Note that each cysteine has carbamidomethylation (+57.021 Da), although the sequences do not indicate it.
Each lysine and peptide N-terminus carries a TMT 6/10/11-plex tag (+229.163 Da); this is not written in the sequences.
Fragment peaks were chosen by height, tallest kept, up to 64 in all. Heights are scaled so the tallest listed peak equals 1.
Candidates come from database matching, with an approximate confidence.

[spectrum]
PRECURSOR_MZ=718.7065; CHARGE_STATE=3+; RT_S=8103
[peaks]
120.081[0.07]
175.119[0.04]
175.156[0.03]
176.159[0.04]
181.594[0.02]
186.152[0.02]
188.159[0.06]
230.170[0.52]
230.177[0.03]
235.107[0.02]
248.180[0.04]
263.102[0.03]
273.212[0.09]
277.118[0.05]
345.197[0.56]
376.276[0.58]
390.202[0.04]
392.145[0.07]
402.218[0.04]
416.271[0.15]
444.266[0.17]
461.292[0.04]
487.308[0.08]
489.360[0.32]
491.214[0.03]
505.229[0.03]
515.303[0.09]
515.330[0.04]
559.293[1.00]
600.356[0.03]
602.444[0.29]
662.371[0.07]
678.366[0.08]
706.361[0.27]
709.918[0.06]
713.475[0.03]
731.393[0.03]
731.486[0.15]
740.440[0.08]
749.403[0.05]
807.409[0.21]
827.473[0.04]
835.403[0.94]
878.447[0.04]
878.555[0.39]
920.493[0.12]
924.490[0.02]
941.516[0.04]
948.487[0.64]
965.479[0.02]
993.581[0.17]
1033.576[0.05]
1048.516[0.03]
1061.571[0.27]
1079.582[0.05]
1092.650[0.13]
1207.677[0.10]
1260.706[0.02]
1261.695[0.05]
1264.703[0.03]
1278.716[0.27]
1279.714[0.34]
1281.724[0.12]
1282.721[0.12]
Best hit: DGIFSESTFNSPQGVAIR
Confidence in the match: 0.90
PTMs: only the fixed ones; Calculated monoisotopic mass: 2153.0956 Da; Error: +1.0 ppm; Backbone bonds with an ion: 12 of 17; Neutral mass: 2153.098 Da; Order taken from the database: T8-F9, P12-Q13, G14-I17
Interpreted peaks:
b1 345.197
whole tag 230.170
b3 515.303
y7 740.440
a3 487.308
Imm-F 120.081
b4 662.371
b5 749.403
y5 515.330
y9 941.516
b6 878.447
y8 827.473
y1 175.119
b2 402.218
b5-H2O 731.393
b8-H2O 1048.516
b7 965.479
y9-NH3 924.490
Looks chimeric with: DVDFELIK (2+), giving y1 376.276, b2 444.266, y2 489.360, b3 559.293, y3 602.444, b4 706.361, y4 731.486, b5 835.403, y5 878.555, b6 948.487, y6 993.581, b7 1061.571, y7 1092.650

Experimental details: This sample is of Sus scrofa domesticus origin. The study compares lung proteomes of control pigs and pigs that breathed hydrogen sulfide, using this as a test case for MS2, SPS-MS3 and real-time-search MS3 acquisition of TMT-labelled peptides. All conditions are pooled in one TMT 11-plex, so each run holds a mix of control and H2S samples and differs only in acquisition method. Sample details: material: lung tissue; tmt mix: control and hydrogen sulfide inhalation lung samples; fraction: fraction 4. The peptides come from proteins digested with trypsin. Spectra from Orbitrap Fusion Lumos, fragmentation method HCD.